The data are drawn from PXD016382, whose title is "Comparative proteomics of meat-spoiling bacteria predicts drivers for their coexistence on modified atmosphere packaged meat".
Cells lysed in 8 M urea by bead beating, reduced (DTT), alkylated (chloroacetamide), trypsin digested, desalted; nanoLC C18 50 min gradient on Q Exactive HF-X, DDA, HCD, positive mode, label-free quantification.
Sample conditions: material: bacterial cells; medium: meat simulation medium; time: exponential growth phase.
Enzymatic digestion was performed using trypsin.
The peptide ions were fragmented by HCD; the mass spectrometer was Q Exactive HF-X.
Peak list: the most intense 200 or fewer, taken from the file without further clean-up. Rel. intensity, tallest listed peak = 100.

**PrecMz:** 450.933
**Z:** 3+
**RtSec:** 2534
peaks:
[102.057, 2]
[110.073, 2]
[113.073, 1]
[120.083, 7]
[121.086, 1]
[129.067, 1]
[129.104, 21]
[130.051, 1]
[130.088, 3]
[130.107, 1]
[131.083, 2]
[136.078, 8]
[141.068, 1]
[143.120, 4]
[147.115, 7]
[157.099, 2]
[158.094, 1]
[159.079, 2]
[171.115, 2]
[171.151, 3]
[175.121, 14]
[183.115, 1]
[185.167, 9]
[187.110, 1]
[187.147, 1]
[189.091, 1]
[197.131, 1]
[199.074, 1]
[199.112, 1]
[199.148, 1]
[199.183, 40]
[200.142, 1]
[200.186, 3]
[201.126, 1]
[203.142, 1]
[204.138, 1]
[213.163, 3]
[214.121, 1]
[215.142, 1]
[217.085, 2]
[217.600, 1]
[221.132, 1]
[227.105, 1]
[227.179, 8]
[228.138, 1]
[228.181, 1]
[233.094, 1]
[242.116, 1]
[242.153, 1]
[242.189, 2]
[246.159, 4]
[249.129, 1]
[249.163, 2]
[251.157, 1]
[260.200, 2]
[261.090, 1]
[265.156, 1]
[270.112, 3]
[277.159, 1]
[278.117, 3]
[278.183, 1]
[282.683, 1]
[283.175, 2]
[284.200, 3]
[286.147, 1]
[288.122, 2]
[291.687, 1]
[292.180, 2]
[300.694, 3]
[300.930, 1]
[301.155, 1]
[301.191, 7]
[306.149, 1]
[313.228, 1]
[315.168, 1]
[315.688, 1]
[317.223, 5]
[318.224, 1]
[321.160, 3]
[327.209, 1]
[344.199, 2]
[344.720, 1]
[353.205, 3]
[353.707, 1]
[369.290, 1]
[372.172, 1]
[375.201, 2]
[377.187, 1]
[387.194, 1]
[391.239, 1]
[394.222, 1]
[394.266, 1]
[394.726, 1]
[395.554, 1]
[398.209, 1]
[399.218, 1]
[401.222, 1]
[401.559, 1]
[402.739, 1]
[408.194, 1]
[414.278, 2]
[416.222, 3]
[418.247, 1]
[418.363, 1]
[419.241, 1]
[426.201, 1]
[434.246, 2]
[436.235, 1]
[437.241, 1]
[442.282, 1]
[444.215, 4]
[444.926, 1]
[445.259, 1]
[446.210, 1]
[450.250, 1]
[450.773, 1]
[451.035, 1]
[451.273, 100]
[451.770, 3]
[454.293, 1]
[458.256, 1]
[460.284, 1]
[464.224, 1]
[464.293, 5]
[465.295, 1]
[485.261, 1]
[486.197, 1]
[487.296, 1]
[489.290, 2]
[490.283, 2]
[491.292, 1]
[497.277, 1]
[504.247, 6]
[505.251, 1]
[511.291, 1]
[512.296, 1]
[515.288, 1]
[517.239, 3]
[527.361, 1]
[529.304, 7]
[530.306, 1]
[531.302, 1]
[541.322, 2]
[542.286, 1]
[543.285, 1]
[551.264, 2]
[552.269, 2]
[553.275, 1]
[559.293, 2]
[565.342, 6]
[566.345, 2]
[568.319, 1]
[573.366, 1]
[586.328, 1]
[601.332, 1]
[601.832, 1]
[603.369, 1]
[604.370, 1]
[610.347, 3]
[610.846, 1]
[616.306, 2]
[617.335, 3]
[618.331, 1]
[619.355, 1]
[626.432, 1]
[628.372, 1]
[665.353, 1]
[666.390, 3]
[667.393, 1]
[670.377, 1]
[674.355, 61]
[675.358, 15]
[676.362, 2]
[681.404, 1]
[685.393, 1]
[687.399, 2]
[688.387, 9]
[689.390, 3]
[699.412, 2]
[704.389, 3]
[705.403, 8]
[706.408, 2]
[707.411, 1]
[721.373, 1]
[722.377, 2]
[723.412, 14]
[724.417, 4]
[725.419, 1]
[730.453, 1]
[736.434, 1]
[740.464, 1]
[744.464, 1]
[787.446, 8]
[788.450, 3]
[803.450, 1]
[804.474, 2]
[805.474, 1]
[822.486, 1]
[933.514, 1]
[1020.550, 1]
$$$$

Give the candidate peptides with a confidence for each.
{"IKASEVGTTFGIK": "high, 99%"}

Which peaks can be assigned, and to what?
| m/z | ion |
|---|---|
| 102.057 | immonium E |
| 120.083 | immonium F |
| 121.086 | immonium F+i |
| 129.104 | y1-18 |
| 130.088 | y1-17 |
| 130.107 | y1-18+i |
| 147.115 | y1 |
| 242.189 | b2 |
| 260.200 | y2 |
| 265.156 | b5^2 |
| 270.112 | internal-ASE-18 |
| 283.175 | y5^2 |
| 288.122 | internal-ASE |
| 306.149 | internal-TFG |
| 313.228 | b3 |
| 317.223 | y3 |
| 318.224 | y3+i |
| 353.205 | y7-18^2 |
| 353.707 | y7-18^2+i |
| 387.194 | internal-ASEV |
| 402.739 | y8-18^2 |
| 416.222 | internal-KASE |
| 444.926 | precursor-18^3 |
| 445.259 | precursor-17^3 |
| 464.293 | y4 |
| 465.295 | y4+i |
| 511.291 | b5-18 |
| 512.296 | b5-18+i |
| 529.304 | b5 |
| 530.306 | b5+i |
| 565.342 | y5 |
| 566.345 | y5+i |
| 610.347 | y12-18^2 |
| 610.846 | y12-18^2+i |
| 619.355 | y12^2 |
| 628.372 | b6 |
| 666.390 | y6 |
| 667.393 | y6+i |
| 685.393 | b7 |
| 705.403 | y7-18 |
| 706.408 | y7-18+i |
| 707.411 | y7-18+2i |
| 723.412 | y7 |
| 724.417 | y7+i |
| 725.419 | y7+2i |
| 804.474 | y8-18 |
| 805.474 | y8-18+i |
| 822.486 | y8 |
| 933.514 | y9-18 |
| 1020.550 | y10-18 |

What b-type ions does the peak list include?
b2, b3, b5, b6 and b7.

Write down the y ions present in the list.
y1, y2, y3, y4, y5, y6, y7, y8 and y12.

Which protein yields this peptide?
DsbA family protein (RAK27_08750, A0AAW9JT19, Carnobacterium maltaromaticum), residues 6 to 18.

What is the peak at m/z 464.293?
The peak at m/z 464.293 belongs to y4, i.e. the last 4 residues (FGIK), charge 1+.